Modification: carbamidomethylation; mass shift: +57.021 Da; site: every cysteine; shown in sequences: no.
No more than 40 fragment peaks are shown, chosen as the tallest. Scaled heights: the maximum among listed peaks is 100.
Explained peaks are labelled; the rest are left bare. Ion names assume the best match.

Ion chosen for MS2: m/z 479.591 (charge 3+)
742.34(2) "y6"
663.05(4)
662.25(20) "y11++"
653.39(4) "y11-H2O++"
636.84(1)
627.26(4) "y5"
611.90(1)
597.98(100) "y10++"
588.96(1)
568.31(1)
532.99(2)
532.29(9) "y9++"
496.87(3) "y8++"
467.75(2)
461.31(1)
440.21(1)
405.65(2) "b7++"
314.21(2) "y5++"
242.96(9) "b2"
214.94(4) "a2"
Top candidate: IEMALHDPEILR
Confidence: secure
Modified residues: none; Monoisotopic mass: 1435.7493 Da; Bonds covered: 6 of 11; Organism: Akkermansia muciniphila; Residues whose order the peaks leave open: L5-H6, P8-R12

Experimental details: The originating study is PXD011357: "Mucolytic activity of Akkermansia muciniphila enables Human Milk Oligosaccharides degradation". Sample from Akkermansia muciniphila ATCC BAA-835. Recorded for this sample: strain: Muc T (ATCC BAA-835); material: cells; genotype: wild type; medium: basal medium with 0.5% purified mucin; time: 15 h. Peptides were produced with trypsin as the protease. Peptides were fragmented with CID and the spectra were recorded on LTQ Orbitrap. Fragment m/z values are accurate only to about 0.5.